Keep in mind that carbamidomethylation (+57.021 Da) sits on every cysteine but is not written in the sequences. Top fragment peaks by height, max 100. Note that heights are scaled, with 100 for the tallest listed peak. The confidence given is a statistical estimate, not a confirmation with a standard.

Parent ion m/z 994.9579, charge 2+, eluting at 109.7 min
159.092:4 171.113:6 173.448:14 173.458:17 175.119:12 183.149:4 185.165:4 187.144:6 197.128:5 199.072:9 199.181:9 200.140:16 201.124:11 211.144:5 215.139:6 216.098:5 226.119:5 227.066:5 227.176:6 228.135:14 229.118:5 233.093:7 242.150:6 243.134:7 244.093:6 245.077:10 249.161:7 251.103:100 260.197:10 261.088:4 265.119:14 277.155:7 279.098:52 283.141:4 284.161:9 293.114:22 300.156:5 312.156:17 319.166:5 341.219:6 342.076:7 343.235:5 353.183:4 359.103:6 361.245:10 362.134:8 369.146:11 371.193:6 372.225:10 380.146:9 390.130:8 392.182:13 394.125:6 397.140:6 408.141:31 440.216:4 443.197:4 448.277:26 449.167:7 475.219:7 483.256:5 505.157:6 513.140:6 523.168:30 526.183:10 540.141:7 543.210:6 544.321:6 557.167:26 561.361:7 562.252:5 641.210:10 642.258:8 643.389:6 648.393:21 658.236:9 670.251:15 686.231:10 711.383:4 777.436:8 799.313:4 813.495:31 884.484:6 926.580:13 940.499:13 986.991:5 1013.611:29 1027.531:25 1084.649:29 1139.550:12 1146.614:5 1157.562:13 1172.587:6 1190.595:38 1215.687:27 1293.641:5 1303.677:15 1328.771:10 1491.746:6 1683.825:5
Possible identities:
1. DYEDYIYSYESLSTLK - 0.99
PTMs: none | Chemical formula: C91H129N17O33 | Mass error: +3.7 ppm | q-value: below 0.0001 | From protein: Phosphatidylglycerol lysyltransferase C-terminal domain-containing protein (HMPREF0397_2111, D5RFX6) | Protein positions: 113-128 | Order not shown by the fragments: D1-Y2, L15-K16
Explained peaks: a2 = 251.103 | y2 = 260.197 | b2-H2O = 261.088 | b2 = 279.098 | y3-H2O = 343.235 | y3 = 361.245 | a3 = 380.146 | b3-H2O = 390.130 | internal-DYI = 392.182 | b3 = 408.141 | internal-YIY = 440.216 | y4 = 448.277 | b4-H2O = 505.157 | b4 = 523.168 | internal-YSYE = 543.210 | y5 = 561.361 | y6 = 648.393 | a5 = 658.236 | b5 = 686.231 | y7 = 777.436 | b6 = 799.313 | y8 = 940.499 | y9 = 1027.531 | y10-H2O = 1172.587 | y10 = 1190.595 | y11 = 1303.677

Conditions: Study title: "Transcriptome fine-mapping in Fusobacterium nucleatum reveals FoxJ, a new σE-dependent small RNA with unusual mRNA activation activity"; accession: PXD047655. The sample material stems from Fusobacterium nucleatum subsp. nucleatum ATCC 23726. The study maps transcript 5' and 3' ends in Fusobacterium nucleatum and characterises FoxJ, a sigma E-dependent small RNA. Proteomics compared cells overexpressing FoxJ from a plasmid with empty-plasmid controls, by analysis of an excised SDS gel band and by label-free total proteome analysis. Recorded for this sample: strain: ATCC 23726; material: cells; genome: NZ_CP028109.1. The proteins had been digested by trypsin. MS instrument: Orbitrap Fusion | fragmentation: HCD.